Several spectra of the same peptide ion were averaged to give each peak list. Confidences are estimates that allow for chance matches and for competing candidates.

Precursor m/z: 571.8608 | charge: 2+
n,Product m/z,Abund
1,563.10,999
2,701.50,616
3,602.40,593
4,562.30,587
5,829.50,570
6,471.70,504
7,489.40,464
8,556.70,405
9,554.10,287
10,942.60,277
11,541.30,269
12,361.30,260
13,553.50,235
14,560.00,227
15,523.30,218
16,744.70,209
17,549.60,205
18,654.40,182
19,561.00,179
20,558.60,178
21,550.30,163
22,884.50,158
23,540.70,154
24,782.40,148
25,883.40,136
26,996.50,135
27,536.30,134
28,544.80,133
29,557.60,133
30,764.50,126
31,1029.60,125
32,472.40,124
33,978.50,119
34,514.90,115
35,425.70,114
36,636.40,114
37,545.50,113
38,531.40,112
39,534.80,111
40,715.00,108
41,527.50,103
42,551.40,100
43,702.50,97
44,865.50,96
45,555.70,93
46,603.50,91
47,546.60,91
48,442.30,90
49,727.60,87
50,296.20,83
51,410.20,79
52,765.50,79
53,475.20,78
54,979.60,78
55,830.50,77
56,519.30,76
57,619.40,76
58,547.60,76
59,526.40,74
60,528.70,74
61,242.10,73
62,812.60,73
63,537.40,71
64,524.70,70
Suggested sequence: ISIQVLQTLK (almost certain)
Molecular formula: C52H95N13O15 | Monoisotopic mass: 1141.7071 Da | Matched intensity: 54% | Bond coverage: 9 of 9 | Protein: Uncharacterized protein C1105.01 (SPBC1105.01, Q9Y824) | Order taken from the database: none
Annotated peaks:
m/z 563.10: parent-H2O(2+)
m/z 701.50: y6
m/z 602.40: y5
m/z 829.50: y7
m/z 471.70: y8(2+)
m/z 489.40: y4
m/z 942.60: y8
m/z 541.30: b5
m/z 361.30: y3
m/z 523.30: b5-H2O
m/z 654.40: b6
m/z 782.40: b7
m/z 883.40: b8
m/z 996.50: b9
m/z 764.50: b7-H2O
m/z 1029.60: y9
m/z 978.50: b9-H2O
m/z 636.40: b6-H2O
m/z 702.50: y6 M+1
m/z 865.50: b8-H2O
m/z 603.50: y5 M+1
m/z 442.30: b4
m/z 296.20: b3-H2O
m/z 830.50: y7 M+1
m/z 242.10: y2-H2O
m/z 812.60: y7-NH3

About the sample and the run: organism=Schizosaccharomyces pombe. Fragmentation was done with CID. Expect fragment mass errors of up to 0.5 m/z.